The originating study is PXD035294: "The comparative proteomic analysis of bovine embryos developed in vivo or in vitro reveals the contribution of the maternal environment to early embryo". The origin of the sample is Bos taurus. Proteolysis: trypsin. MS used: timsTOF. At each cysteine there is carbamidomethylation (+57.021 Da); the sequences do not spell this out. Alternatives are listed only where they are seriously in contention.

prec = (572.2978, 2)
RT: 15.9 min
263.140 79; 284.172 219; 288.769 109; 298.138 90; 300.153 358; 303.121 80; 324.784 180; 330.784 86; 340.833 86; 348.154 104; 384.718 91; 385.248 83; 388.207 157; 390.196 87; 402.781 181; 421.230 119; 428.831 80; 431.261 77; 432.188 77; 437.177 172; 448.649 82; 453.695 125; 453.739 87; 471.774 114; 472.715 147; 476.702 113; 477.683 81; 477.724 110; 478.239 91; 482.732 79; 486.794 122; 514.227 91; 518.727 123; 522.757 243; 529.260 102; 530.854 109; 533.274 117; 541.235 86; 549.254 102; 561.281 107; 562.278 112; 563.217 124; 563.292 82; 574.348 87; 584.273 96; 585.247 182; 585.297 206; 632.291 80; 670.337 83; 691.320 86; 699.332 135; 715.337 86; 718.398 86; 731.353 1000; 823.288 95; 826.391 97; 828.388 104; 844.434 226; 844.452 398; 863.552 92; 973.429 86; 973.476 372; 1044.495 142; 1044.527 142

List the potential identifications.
{"VAELFYHHK": "99%"}

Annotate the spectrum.
  284.172 y2
  421.230 y3
  731.353 y5
  844.452 y6
  973.476 y7
  1044.527 y8
  522.757 y8++
  300.153 b3
  478.239 y7-H2O++
  563.292 precursor-H2O++
  561.281 int LFYH